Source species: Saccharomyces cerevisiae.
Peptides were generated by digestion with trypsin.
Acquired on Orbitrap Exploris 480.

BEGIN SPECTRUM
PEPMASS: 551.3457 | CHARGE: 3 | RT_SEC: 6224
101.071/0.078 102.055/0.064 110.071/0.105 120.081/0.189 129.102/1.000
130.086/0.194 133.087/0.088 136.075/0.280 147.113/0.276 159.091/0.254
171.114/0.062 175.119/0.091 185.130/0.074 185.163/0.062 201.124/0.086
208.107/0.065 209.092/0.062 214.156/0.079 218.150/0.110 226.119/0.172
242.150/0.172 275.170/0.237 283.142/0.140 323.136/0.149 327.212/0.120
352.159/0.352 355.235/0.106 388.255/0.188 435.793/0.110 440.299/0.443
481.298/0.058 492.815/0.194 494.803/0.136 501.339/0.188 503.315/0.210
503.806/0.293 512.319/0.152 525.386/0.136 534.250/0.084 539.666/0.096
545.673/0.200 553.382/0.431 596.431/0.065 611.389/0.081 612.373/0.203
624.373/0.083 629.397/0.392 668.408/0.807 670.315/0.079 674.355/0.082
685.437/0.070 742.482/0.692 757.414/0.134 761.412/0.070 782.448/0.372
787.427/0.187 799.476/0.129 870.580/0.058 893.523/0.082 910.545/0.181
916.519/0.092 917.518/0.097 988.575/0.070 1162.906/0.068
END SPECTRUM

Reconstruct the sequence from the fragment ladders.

The precursor, m/z 551.3457 with charge state 3+, has neutral mass 1651.015 Da.

y ladder, starting at 19.018 for water plus a proton, read from the C-terminus:
y1 147.113: +128.095 = K
y2 218.150: +71.037 = A
y3 275.170: +57.020 = G
y4 388.255: +113.085 = L/I
y5 501.339: +113.084 = L/I
y6 629.397: +128.058 = Q
y7 742.482: +113.085 = L/I
y8 870.580: +128.098 = K
Delta mass, final y ion to intact peptide (MH+): 781.44 = a gap that this step does not resolve

b-ion ladder, read starting at the N-terminus, from a single proton (1.007):
b ion 327.212: +326.205 = a gap that this step does not resolve
b ion 440.299: +113.087 = L/I
b ion 553.382: +113.083 = L/I
b ion 668.408: +115.026 = D
b ion 782.448: +114.040 = N
b ion 910.545: +128.097 = K

Result: <gap 326.205>LLDNKLQLLGAK, incomplete where a mass is shown. L is written for L/I.

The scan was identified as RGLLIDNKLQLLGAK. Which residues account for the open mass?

Gap 326.205 -> RGL (326.207)
The peptide's calculated mass is 1651.014 Da.

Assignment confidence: very high
Peak identities: 101.07 immonium Q, 129.10 y1-H2O, 130.09 y1-NH3, 147.11 y1, 171.11 int GL, 201.12 y2-NH3, 214.16 int LQ-CO, 218.15 y2, 242.15 int LQ, 275.17 y3, 327.21 b3, 355.24 int LQL, 388.26 y4, 435.79 y8²⁺, 440.30 b4, 492.82 y9²⁺, 501.34 y5, 503.32 b9-H2O²⁺, 503.81 b9-NH3²⁺, 512.32 b9²⁺, 525.39 a5, 545.67 precursor-NH3³⁺, 553.38 b5, 612.37 y6-NH3, 624.37 b11-NH3²⁺, 629.40 y6, 668.41 b6, 742.48 y7, 782.45 b7, 870.58 y8, 893.52 b8-NH3, 910.55 b8